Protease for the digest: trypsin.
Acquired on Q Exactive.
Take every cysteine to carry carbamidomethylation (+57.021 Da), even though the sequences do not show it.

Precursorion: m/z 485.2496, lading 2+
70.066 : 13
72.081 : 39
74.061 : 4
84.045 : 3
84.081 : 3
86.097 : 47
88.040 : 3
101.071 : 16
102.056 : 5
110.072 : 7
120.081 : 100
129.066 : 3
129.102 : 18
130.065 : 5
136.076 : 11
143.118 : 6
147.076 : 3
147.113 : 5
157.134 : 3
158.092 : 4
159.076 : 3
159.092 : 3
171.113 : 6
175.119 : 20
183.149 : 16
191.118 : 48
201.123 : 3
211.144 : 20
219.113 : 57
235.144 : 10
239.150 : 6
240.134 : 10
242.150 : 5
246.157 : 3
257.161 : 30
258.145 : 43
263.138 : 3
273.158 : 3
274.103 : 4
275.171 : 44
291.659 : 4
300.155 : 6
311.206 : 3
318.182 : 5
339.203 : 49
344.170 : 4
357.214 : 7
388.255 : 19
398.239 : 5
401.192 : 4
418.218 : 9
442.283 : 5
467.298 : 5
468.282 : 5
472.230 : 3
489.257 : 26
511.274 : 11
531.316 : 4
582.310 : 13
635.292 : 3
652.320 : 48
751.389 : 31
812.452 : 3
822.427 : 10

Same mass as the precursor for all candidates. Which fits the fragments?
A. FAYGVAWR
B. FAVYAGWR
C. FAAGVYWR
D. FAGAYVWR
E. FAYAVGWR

(B)

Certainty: 0.99
Peak labels:
* 175.119 = y1
* 418.218 = y3
* 489.257 = y4
* 652.320 = y5
* 751.389 = y6
* 822.427 = y7
* 219.113 = b2
* 318.182 = b3
* 158.092 = y1-NH3
* 344.170 = y2-NH3
* 401.192 = y3-NH3
* 472.230 = y4-NH3
* 635.292 = y5-NH3
* 191.118 = a2
* 101.071 = int(AG-CO)
* 129.066 = int(AG)
* 143.118 = int(AV-CO)
* 171.113 = int(AV)
* 235.144 = int(VY-CO)
* 263.138 = int(VY)
* 72.081 = imm. V
* 120.081 = imm. F
* 136.076 = imm. Y
* 159.092 = imm. W